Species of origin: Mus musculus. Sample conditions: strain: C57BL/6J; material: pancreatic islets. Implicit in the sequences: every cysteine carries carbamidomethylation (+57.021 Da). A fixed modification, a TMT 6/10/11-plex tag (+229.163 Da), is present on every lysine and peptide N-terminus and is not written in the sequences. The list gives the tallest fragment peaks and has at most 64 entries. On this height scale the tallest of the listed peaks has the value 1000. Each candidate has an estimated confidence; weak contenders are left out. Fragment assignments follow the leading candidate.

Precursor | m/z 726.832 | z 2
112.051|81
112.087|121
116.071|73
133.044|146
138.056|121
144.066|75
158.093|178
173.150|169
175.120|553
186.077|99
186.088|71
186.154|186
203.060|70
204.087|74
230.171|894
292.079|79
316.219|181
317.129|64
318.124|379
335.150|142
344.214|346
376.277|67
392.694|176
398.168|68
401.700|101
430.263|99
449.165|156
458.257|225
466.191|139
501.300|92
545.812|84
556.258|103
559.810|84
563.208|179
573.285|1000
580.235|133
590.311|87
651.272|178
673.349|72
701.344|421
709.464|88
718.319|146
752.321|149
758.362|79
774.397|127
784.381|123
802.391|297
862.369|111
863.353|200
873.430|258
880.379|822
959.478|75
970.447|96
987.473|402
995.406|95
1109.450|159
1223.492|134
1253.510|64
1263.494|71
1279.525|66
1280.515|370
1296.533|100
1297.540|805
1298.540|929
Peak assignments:
ion	m/z
y1	175.12
y2	335.15
y3	466.19
y4	580.24
y5	651.27
y6	752.32
y7	880.38
y8	995.41
y9	1109.45
b1	344.21
b2	458.26
b3	573.29
b4	701.34
b5	802.39
b6	873.43
b7	987.47
y1-NH3	158.09
y2-NH3	318.12
y3-NH3	449.17
y4-NH3	563.21
y7-H2O	862.37
y7-NH3	863.35
b3-NH3	556.26
b5-H2O	784.38
b7-NH3	970.45
a1	316.22
a2	430.26
a4	673.35
a5	774.40
a7	959.48
prec-NH3++	718.32
internal AN	186.09
internal MC	292.08
internal ANM	317.13
immonium R-NH3	112.09
immonium C(cam)	133.04
cleaved tag	230.17
Match: NNN[+0.9840]QTANMCR [firm]
Molecular formula: C52[13C]4H94N19[15N]O21S2
Intensity explained: 67%
Residues the ladder does not order: none